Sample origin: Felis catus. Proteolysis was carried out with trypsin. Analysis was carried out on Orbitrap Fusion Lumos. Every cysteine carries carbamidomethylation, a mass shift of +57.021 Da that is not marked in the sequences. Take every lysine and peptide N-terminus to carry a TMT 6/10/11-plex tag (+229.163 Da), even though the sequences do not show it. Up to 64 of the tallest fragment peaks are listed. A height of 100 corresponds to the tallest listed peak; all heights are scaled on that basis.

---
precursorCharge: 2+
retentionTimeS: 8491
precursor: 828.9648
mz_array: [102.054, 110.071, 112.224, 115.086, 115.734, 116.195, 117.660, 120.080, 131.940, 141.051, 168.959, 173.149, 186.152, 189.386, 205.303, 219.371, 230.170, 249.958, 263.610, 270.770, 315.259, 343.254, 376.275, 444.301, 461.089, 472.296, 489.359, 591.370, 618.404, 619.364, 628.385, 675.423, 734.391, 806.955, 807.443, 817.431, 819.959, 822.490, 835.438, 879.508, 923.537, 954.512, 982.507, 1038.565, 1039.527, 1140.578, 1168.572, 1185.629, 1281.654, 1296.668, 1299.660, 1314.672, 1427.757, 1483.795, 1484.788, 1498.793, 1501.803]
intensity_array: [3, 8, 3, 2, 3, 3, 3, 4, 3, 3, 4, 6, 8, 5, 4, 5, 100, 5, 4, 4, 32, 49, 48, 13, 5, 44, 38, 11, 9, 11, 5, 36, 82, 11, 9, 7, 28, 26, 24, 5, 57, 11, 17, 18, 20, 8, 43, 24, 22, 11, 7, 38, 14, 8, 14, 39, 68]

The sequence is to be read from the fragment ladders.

The precursor appears at m/z 828.9648 with charge 2+; its neutral mass is 1655.915 Da.

Beginning at water plus a proton (19.018), read the y ions from the C-terminus:
y1 376.275: +357.257 = K(+229.16)
y2 489.359: +113.084 = L/I
y3 618.404: +129.045 = E
y4 675.423: +57.019 = G
y5 822.490: +147.067 = F
y6 923.537: +101.047 = T
y7 1038.565: +115.028 = D
y8 1185.629: +147.064 = F
y9 1314.672: +129.043 = E
Whole peptide (MH+) minus the last y ion: 342.25 = L/I with the terminal +229.16

b ions: N-terminus first, starting mass one proton (1.007):
b1 343.254: +342.247 = L/I with the terminal +229.16
b2 472.296: +129.042 = E
b3 619.364: +147.068 = F
b4 734.391: +115.027 = D
b5 835.438: +101.047 = T
b6 982.507: +147.069 = F
b7 1039.527: +57.020 = G
b8 1168.572: +129.045 = E
b9 1281.654: +113.082 = L/I
MH+ less water exceeds the last b ion by 357.26, corresponding to K(+229.16)

Result: IEFDTFGELK, 1655.918 Da (calculated). The mass differences alone cannot distinguish L from I.

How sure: almost certain
Identified fragments:
y1 +K	376.275
y2 +L	489.359
y3 +E	618.404
y4 +G	675.423
y5 +F	822.490
y6 +T	923.537
y7 +D	1038.565
y8 +F	1185.629
y9 +E	1314.672
b1 +I	343.254
b2 +E	472.296
b3 +F	619.364
b4 +D	734.391
b5 +T	835.438
b6 +F	982.507
b7 +G	1039.527
b8 +E	1168.572
b9 +L	1281.654
y9-H2O	1296.668
b5-H2O	817.431
a1	315.259
a2	444.301
a3	591.370
a5	807.443
a6	954.512
a8	1140.578
p-H2O++	819.959
imm E	102.054
imm F	120.080
tag ion	230.170